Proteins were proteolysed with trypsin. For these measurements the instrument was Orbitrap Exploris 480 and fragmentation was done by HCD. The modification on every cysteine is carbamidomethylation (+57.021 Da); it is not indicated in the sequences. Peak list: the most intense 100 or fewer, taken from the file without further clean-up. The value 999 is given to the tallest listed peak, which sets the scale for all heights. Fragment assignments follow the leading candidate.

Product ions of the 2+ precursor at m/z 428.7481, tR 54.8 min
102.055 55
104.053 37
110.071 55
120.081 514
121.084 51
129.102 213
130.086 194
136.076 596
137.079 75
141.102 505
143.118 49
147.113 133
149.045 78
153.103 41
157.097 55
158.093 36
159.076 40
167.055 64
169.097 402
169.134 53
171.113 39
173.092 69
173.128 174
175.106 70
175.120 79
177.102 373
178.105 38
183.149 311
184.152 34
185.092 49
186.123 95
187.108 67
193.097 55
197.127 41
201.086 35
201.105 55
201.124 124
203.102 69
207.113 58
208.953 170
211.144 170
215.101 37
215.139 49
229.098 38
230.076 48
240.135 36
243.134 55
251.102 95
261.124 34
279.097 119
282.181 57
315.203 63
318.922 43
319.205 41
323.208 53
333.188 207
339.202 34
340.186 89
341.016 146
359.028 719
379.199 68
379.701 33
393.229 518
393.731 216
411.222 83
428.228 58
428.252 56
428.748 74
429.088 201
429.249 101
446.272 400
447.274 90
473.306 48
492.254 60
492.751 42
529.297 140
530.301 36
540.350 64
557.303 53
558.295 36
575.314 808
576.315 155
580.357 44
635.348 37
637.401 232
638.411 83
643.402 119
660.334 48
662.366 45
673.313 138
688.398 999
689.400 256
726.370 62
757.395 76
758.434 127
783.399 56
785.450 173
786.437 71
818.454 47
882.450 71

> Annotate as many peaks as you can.
y1 (175.120) | y3 (333.188) | y4 (446.272) | y5 (575.314) | y6 (688.398) | y7 (785.450) | y7^2 (393.229) | b2 (169.097) | b3 (282.181) | b4 (411.222) | y1-17 (158.093) | y5-18 (557.303) | a2 (141.102) | p^2 (428.748) | int(PLE) (340.186) | immonium E (102.055) | y7^2 isotope (393.731) | y4 isotope (447.274) | y5 isotope (576.315) | y6 isotope (689.400)

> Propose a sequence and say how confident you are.
1. APLELGTR [almost certain, 99%]

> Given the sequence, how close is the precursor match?
The calculated m/z equals 428.7480; accordingly, the error equals +0.3 ppm.

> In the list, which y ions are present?
y1, y3, y4, y5, y6 and y7.

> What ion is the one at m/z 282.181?
Identity of m/z 282.181: b3 - the first 3 residues (APL), charge 1+.